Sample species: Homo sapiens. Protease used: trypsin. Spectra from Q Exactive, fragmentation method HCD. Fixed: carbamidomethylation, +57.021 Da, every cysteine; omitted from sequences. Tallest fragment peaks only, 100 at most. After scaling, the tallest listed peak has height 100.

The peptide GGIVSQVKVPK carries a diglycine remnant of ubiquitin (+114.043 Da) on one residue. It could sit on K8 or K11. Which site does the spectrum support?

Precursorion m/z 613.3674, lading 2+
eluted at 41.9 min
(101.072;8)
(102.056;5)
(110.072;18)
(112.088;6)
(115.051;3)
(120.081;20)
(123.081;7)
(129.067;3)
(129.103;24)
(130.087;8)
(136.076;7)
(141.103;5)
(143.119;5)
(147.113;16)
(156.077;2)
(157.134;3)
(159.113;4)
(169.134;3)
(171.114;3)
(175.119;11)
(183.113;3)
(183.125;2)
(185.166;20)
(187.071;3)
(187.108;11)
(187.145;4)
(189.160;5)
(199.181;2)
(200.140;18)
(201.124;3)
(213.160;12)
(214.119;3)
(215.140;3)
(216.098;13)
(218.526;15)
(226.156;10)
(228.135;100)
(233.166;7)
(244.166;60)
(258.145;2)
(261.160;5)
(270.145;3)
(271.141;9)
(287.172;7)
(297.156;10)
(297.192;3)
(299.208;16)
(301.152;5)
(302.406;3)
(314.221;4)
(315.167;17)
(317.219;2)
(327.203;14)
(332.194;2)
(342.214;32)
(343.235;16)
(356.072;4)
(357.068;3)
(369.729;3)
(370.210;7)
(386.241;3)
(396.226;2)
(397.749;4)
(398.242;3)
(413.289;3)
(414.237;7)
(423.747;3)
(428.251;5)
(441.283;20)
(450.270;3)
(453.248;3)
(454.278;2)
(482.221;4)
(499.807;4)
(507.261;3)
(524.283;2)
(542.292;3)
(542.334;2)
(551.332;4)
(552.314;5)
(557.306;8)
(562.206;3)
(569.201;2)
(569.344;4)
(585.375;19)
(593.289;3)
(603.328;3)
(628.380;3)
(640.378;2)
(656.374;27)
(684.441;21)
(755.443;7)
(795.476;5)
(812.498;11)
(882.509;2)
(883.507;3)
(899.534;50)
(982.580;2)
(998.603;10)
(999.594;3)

Checked against y1 at 147.113, y2 at 244.166 and y3 at 343.235: K8 fits, no fit for K11. Localized to K8: GGIVSQVK(gg)VPK.

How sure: 99%
Assignments: {"immonium Q": 101.072, "b2": 115.051, "y1-18": 129.103, "y1-17": 130.087, "internal GI-28": 143.119, "y1": 147.113, "internal VS-28": 159.113, "internal GI": 171.114, "internal IV-28": 185.166, "internal VS": 187.108, "a3": 200.140, "internal IV": 213.160, "internal SQ": 216.098, "y2-18": 226.156, "b3": 228.135, "y2": 244.166, "internal VSQ-18": 297.156, "a4": 299.208, "internal VK(gg)-28": 314.221, "internal VSQ": 315.167, "b4": 327.203, "internal VK(gg)": 342.214, "y3": 343.235, "a5": 386.241, "b5-18": 396.226, "y6-17(2+)": 398.242, "b5": 414.237, "internal IVSQ": 428.251, "internal VK(gg)V": 441.283, "y7(2+)": 450.270, "y8(2+)": 499.807, "b6-18": 524.283, "b6": 542.292, "internal SQVK(gg)": 557.306, "internal QVK(gg)V": 569.344, "y4": 585.375, "y5": 684.441, "y6-17": 795.476, "y6": 812.498, "y7-17": 882.509, "b8": 883.507, "y7": 899.534, "b9": 982.580, "y8": 998.603}